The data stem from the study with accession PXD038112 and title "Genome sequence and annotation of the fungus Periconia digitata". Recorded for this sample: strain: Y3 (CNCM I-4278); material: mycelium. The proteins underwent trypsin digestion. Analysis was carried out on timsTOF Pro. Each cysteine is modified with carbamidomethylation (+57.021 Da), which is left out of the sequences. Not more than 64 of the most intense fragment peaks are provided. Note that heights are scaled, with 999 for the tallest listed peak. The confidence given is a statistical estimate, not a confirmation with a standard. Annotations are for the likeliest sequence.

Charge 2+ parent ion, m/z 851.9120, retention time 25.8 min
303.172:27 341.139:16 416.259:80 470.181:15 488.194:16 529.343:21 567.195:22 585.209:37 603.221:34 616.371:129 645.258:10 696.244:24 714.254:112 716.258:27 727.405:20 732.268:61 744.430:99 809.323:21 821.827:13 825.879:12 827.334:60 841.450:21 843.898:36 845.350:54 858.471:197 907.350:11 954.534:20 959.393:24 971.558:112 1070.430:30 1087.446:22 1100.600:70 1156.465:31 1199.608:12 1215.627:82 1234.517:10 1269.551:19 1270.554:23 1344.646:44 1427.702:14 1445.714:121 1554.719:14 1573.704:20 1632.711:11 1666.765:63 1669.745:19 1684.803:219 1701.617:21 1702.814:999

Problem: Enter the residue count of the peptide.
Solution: 14 residues in total.

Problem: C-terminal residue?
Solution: Arginine, written R.

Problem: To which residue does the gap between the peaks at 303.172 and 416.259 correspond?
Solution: Gap of 113.087 observed, consistent with residue mass 113.084 for leucine or isoleucine (L/I).

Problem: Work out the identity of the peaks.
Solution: [(303.172, "y2 +QR"), (416.259, "y3 +L"), (529.343, "y4 +I"), (616.371, "y5 +S"), (744.430, "y6 +Q"), (858.471, "y7 +N"), (971.558, "y8 +L"), (1100.600, "y9 +E"), (1215.627, "y10 +D"), (1445.714, "y12 +TE"), (488.194, "b4"), (603.221, "b5 +D"), (732.268, "b6 +E"), (845.350, "b7 +L"), (959.393, "b8 +N"), (1087.446, "b9 +Q"), (727.405, "y6-NH3"), (841.450, "y7-NH3"), (954.534, "y8-NH3"), (1427.702, "y12-H2O"), (341.139, "b3-H2O"), (470.181, "b4-H2O"), (585.209, "b5-H2O"), (714.254, "b6-H2O"), (827.334, "b7-H2O"), (1070.430, "b9-NH3"), (1156.465, "b10-H2O"), (1269.551, "b11-H2O"), (1702.814, "prec"), (1270.554, "b11-H2O 13C")]

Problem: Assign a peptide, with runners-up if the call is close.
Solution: EQTEDELNQSILQR
Confidence in the match: very strong, 99%

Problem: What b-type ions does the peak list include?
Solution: b4, b5, b6, b7, b8 and b9.

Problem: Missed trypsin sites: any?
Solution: Missed sites: 0.

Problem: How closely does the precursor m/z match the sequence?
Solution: We calculate m/z 851.9158, so the error is -4.4 ppm.